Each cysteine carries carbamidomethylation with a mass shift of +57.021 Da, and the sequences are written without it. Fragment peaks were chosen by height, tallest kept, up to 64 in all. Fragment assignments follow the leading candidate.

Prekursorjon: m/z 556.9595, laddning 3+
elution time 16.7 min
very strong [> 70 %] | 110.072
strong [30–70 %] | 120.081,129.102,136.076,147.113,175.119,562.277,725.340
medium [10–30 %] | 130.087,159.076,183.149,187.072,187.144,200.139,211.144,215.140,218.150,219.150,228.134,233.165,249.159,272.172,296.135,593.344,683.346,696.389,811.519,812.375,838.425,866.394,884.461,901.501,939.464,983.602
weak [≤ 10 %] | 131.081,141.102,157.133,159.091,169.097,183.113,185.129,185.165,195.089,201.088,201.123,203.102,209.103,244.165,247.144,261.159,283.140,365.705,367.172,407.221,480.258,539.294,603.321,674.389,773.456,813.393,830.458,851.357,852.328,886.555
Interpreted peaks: 110.07 = imm(H), 131.08 = a2, 136.08 = imm(Y), 159.08 = b2, 175.12 = y1, 296.14 = b3, 365.71 = b7^2, 367.17 = b4, 407.22 = b8-H2O^2, 480.26 = b5, 562.28 = y5, 593.34 = b6, 725.34 = y6, 838.43 = y7, 939.46 = y8
Candidate: TGHALLHTLYGQAMR (confidence 99%)
Molecular formula: C73H117N23O20S; Share of listed intensity explained: 38%; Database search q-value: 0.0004; Observed mass: 1667.857 Da; Residues whose order the peaks leave open: T1-G2, G11-M14

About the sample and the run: Digestion: trypsin. Instrument for these spectra: Q Exactive.